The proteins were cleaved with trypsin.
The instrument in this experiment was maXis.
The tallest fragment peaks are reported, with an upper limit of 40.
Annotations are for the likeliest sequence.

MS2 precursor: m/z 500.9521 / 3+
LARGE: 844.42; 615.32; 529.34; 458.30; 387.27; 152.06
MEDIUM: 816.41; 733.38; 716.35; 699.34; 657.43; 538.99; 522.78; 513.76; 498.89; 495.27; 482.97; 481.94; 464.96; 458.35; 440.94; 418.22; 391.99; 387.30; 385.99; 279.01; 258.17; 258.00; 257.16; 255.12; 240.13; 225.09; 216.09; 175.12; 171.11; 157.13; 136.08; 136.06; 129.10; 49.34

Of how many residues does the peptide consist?
13 residues.

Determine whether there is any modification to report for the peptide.
None to report.

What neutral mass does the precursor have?
1499.834 Da, calculated as (m/z − 1.00728) × 3.

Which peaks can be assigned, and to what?
175.12 → y1 +R
387.27 → y3 +LV
458.30 → y4 +A
529.34 → y5 +A
657.43 → y6 +K
615.32 → b5
716.35 → b6 +T
844.42 → b7 +Q
257.16 → y2-NH3
699.34 → b6-NH3
513.76 → b9-NH3 2+
816.41 → a7
495.27 → parent-NH3 3+

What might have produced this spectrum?
* VRETETQKAALVR (99%)

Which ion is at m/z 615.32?
The m/z 615.32 peak is b5, meaning the first 5 residues (VRETE), charge 1+.

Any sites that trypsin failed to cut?
2, on the C-terminal side of R2 and K8.